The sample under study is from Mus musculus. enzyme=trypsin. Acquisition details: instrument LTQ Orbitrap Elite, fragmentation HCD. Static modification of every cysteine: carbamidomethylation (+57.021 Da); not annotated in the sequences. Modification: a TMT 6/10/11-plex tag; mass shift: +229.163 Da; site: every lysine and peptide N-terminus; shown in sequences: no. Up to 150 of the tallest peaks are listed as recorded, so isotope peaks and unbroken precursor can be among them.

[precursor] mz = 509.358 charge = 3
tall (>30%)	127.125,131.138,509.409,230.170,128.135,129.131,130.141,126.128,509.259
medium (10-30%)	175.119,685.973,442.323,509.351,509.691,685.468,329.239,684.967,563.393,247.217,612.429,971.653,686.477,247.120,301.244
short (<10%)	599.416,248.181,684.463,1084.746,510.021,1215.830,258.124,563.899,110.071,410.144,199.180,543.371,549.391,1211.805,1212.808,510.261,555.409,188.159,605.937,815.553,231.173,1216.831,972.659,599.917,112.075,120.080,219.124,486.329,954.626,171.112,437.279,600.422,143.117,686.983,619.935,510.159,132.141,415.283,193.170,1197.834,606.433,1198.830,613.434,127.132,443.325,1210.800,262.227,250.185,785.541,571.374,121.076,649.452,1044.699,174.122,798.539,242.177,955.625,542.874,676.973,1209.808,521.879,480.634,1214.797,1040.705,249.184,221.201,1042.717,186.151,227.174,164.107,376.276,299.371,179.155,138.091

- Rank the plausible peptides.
    VLIGVGKLLR - confident

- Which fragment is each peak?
  127.13 -> reporter | 131.14 -> reporter | 230.17 -> intact tag | 128.14 -> reporter | 129.13 -> reporter | 130.14 -> reporter | 126.13 -> reporter | 175.12 -> y1 | 442.32 -> b2 | 329.24 -> b1 | 563.39 -> b7 2+ | 612.43 -> b4 | 971.65 -> y7 | 301.24 -> a1 | 599.42 -> y9 2+ | 1084.75 -> y8 | 563.90 -> b7 2+ iso1 | 555.41 -> b3 | 231.17 -> intact tag iso1 | 972.66 -> y7 iso1 | 599.92 -> y9 2+ iso1 | 486.33 -> y7 2+ | 954.63 -> y7-NH3 | 600.42 -> y9 2+ iso2 | 619.94 -> b8 2+ | 132.14 -> reporter iso1 | 1197.83 -> y9 | 1198.83 -> y9 iso1 | 613.43 -> b4 iso1 | 127.13 -> reporter | 443.33 -> b2 iso1 | 571.37 -> int GVGK | 798.54 -> y5-NH3 | 955.63 -> y7-NH3 iso1 | 542.87 -> y8 2+